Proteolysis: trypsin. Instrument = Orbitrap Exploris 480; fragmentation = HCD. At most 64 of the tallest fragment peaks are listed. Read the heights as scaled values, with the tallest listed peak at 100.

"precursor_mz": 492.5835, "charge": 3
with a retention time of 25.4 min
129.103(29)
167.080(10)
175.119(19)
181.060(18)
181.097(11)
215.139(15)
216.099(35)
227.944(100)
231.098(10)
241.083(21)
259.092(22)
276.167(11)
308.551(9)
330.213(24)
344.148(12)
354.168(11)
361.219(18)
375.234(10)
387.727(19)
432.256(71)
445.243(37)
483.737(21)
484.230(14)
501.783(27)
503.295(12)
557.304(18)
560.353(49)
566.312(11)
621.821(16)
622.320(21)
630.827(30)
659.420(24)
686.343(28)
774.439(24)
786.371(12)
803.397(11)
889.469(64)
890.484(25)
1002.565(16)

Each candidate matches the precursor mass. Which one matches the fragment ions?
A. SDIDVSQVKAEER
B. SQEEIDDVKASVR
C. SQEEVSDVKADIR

Answer: B, SQEEIDDVKASVR. b and y ions matched to peaks: 1 for A, 15 for B and 6 for C.

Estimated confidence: 0.99
Fragment annotation: {"y4": 432.256, "y8": 889.469, "y5": 560.353, "y8²⁺": 445.243, "b2": 216.099, "y11²⁺": 630.827, "y12-NH3²⁺": 686.343, "y9²⁺": 501.783, "y6": 659.420, "y7": 774.439, "y6²⁺": 330.213, "int. EE": 259.092, "int. EE-H2O": 241.083, "y11-NH3²⁺": 622.320, "y7²⁺": 387.727, "y1": 175.119, "y3": 361.219, "y10-H2O²⁺": 557.304, "y9": 1002.565, "y11-H2O²⁺": 621.821, "int. IDD": 344.148, "y10²⁺": 566.312, "int. EE-CO": 231.098}